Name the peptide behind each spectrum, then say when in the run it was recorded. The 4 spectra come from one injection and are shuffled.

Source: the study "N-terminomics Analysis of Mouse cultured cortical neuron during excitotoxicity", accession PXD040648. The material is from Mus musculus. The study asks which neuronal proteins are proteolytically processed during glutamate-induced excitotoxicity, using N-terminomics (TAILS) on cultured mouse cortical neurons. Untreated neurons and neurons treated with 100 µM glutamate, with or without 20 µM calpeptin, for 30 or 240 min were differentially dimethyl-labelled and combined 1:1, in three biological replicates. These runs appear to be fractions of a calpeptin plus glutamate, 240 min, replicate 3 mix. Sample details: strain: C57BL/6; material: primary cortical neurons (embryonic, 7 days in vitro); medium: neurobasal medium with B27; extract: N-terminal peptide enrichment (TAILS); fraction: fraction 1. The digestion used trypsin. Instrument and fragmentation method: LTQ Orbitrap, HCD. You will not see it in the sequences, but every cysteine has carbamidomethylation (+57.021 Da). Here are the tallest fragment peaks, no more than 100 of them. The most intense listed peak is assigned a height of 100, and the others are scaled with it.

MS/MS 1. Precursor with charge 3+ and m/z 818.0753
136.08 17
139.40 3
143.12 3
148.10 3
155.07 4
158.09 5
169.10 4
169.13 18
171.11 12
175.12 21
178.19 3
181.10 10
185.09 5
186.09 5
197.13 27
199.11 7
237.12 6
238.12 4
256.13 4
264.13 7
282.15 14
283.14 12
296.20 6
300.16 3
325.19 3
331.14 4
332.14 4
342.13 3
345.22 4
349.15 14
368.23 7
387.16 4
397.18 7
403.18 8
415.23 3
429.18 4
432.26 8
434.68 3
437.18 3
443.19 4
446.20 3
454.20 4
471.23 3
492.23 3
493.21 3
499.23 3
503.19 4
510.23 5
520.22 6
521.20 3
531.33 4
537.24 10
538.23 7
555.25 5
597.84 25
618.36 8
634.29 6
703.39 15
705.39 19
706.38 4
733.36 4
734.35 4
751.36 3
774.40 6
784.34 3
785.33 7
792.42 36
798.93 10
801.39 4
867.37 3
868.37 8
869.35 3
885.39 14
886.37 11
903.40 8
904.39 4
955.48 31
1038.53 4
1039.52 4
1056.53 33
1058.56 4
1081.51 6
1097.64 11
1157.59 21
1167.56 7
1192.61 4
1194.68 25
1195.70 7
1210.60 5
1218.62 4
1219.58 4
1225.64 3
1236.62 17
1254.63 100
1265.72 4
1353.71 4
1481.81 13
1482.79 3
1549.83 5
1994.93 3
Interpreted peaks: 136.08 immonium Y, 143.12 int. GI-CO, 158.09 a2, 169.10 int. PA, 169.13 int. PV-CO, 171.11 int. GI, 175.12 y1, 181.10 int. TP-H2O, 186.09 b2, 197.13 int. PV, 199.11 int. TP, 282.15 int. PTT-H2O, 283.14 int. PAN, 296.20 int. PVV, 300.16 int. PTT, 331.14 b3-H2O, 345.22 y3, 349.15 b3, 397.18 int. PANN, 415.23 y4-NH3, 429.18 b4-NH3, 432.26 y4, 446.20 b4, 454.20 int. PANNG, 499.23 b5-H2O, 531.33 y5, 555.25 int. PANNGT, 618.36 y6, 705.39 y7, 774.40 y8-H2O, 784.34 b8-H2O, 785.33 b8-NH3, 792.42 y8, 885.39 b9-H2O, 886.37 b9-NH3, 903.40 b9, 955.48 y9, 1038.53 y10-H2O, 1039.52 y10-NH3, 1056.53 y10, 1081.51 b11-H2O, 1157.59 y11, 1236.62 y12-H2O, 1254.63 y12, 1353.71 y13, 1549.83 y15
Top candidate: QGYPANNGTPVVPTTYSSSVSGIR - very high, 99%
tR = 79.9 min

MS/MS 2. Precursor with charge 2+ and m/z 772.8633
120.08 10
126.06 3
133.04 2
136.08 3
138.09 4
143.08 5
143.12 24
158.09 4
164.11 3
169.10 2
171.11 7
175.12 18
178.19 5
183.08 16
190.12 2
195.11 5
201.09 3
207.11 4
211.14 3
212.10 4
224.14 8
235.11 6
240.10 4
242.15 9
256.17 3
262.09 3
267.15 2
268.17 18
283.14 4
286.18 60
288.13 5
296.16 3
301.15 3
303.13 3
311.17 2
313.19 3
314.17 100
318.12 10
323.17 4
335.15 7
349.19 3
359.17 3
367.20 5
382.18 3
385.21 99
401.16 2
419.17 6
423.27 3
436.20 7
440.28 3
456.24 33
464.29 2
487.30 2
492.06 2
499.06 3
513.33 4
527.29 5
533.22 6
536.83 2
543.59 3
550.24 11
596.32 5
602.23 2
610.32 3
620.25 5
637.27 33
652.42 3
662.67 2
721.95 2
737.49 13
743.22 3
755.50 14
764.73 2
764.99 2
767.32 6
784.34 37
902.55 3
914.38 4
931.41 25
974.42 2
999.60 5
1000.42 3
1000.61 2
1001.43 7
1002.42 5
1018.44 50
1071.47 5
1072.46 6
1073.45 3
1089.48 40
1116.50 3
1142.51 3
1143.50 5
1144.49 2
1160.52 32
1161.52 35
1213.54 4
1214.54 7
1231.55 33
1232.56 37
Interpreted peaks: 120.08 immonium F, 133.04 immonium C(cam), 143.08 int. AA, 143.12 int. GI-CO, 158.09 y1-NH3, 171.11 int. GI, 175.12 y1, 183.08 b2-H2O, 201.09 b2, 207.11 int. SF-CO, 235.11 int. SF, 242.15 int. GIA, 256.17 int. IAA, 262.09 int. TC, 286.18 a3, 296.16 b3-H2O, 301.15 int. AAAS, 313.19 int. GIAA, 314.17 b3, 318.12 y2-NH3, 335.15 y2, 367.20 b4-H2O, 382.18 int. SFF, 385.21 b4, 419.17 y3-NH3, 436.20 y3, 456.24 b5, 527.29 b6, 533.22 y4-NH3, 550.24 y4, 620.25 y5-NH3, 637.27 y5, 767.32 y6-NH3, 784.34 y6, 914.38 y7-NH3, 931.41 y7, 1018.44 y8, 1071.47 y9-H2O, 1072.46 y9-H2O M+1, 1089.48 y9, 1142.51 y10-H2O, 1160.52 y10, 1161.52 y10 M+1, 1213.54 y11-H2O, 1231.55 y11, 1232.56 y11 M+1
Top candidate: [Acetyl]-TGIAAASFFSNTCR - very high, 99%
tR = 108.8 min

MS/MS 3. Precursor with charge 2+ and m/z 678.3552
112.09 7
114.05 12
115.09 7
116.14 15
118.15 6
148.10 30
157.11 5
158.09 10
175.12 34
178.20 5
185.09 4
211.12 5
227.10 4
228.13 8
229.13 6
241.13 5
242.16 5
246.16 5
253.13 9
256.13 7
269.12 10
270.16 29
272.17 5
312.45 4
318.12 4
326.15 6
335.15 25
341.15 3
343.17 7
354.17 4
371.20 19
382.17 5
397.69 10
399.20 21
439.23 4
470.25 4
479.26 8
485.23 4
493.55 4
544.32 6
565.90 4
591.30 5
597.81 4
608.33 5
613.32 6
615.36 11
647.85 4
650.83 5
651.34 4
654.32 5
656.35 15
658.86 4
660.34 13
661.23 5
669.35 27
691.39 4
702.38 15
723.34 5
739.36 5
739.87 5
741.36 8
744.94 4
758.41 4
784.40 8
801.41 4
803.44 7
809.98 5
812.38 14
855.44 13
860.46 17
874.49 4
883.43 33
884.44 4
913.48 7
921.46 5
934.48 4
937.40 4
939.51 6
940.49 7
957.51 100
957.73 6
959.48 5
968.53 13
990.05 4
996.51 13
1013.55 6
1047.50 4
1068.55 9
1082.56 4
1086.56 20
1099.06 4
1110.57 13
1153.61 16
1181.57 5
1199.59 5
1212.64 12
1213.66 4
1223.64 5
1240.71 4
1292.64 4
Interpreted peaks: 112.09 immonium R-NH3, 114.05 b1, 157.11 y1-H2O, 158.09 y1-NH3, 175.12 y1, 227.10 int. EP, 228.13 int. LN, 229.13 y2-NH3, 242.16 a2, 246.16 y2, 253.13 b2-NH3, 256.13 int. PGT, 270.16 b2, 343.17 y3-NH3, 371.20 a3, 382.17 b3-NH3, 397.69 b8-H2O 2+, 399.20 b3, 470.25 y10-H2O 2+, 479.26 y10 2+, 544.32 y5, 591.30 b12 2+, 613.32 y12-NH3 2+, 615.36 y6, 654.32 b6, 669.35 p-H2O 2+, 702.38 y7, 723.34 b7-H2O, 741.36 b7, 784.40 a8, 803.44 y8, 812.38 b8, 855.44 a9, 860.46 y9, 883.43 b9, 939.51 y10-H2O, 940.49 y10-NH3, 957.51 y10, 996.51 b10, 1068.55 y11-H2O, 1082.56 a11, 1086.56 y11, 1110.57 b11, 1181.57 b12
Top candidate: [Acetyl]-AREPGTSAALNAR - very high, 99%
tR = 39.9 min

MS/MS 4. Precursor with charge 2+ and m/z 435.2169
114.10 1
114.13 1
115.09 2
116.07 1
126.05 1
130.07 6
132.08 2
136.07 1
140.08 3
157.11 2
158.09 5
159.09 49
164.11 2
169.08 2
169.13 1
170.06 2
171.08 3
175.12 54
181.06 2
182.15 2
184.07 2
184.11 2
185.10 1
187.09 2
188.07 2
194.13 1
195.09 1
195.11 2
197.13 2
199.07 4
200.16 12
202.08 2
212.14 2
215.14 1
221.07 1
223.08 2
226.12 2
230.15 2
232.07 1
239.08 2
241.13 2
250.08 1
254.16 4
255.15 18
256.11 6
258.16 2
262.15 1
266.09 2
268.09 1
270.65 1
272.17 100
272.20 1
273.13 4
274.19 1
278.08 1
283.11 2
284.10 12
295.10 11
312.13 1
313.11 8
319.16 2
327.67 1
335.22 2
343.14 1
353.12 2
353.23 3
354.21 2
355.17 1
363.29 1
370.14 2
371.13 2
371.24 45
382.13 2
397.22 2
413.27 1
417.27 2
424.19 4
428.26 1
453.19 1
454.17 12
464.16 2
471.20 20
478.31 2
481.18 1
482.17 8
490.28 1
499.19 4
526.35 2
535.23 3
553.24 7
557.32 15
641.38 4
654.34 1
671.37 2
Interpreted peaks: 157.11 y1-H2O, 158.09 y1-NH3, 159.09 immonium W, 169.13 int. VP-CO, 171.08 a2, 175.12 y1, 181.06 b2-H2O, 184.07 int. SN-H2O, 197.13 int. VP, 199.07 b2, 202.08 int. SN, 254.16 y2-H2O, 255.15 y2-NH3, 270.65 y4-NH3 2+, 272.17 y2, 295.10 b3-H2O, 313.11 b3, 327.67 y5-NH3 2+, 353.23 y3-H2O, 354.21 y3-NH3, 371.24 y3, 471.20 a4, 481.18 b4-H2O, 482.17 b4-NH3, 499.19 b4, 557.32 y4, 654.34 y5-NH3, 671.37 y5
Top candidate: [Gln->pyro-Glu]-QSNWVPR - very high, 98%
tR = 69.4 min